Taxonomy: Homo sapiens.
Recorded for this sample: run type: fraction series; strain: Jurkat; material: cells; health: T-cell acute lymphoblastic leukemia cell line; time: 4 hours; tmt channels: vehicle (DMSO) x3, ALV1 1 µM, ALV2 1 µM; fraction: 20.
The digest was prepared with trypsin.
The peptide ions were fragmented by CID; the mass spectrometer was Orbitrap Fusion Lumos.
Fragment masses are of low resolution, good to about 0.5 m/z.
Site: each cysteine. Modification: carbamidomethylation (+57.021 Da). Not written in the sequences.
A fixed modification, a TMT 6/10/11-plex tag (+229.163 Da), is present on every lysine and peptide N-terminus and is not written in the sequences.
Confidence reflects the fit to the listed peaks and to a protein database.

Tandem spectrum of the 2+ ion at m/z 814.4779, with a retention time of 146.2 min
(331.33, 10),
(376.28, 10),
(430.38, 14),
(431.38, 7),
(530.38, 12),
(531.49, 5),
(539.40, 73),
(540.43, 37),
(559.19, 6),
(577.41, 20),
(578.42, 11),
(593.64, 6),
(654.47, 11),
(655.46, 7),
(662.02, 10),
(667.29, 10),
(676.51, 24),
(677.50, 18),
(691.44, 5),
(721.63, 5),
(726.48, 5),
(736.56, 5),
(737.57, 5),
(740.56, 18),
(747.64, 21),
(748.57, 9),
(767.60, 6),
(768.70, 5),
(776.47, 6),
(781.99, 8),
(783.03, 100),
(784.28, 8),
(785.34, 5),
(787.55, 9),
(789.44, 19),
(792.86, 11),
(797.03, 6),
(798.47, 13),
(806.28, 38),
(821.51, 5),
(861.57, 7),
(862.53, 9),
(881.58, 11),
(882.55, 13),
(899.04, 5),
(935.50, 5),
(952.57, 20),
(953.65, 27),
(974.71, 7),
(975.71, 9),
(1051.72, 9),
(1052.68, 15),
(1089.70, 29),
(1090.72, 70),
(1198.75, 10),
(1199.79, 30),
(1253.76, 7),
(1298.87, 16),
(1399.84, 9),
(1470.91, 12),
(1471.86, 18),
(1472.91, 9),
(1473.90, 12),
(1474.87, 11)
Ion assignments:
376.28 → y1
539.40 → y2
654.47 → y3
767.60 → y4
881.58 → y5
952.57 → y6
1051.72 → y7
1198.75 → y8
331.33 → b1
430.38 → b2
577.41 → b3
676.51 → b4
747.64 → b5
861.57 → b6
974.71 → b7
1089.70 → b8
935.50 → y6-NH3
748.57 → b5 isotope
Potential peptides:
1) TVFVANLDYK, firm, 99%
Mods: only the fixed ones
Explained intensity: 30%
Cleavages seen: 9 of 9
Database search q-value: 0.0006
Source protein: Heterogeneous nuclear ribonucleoprotein M (HNRNPM, P52272)
Position in protein: 205-214
Protein's organism: Homo sapiens
Observed mass: 1626.941 Da
Stretches of unproven order: none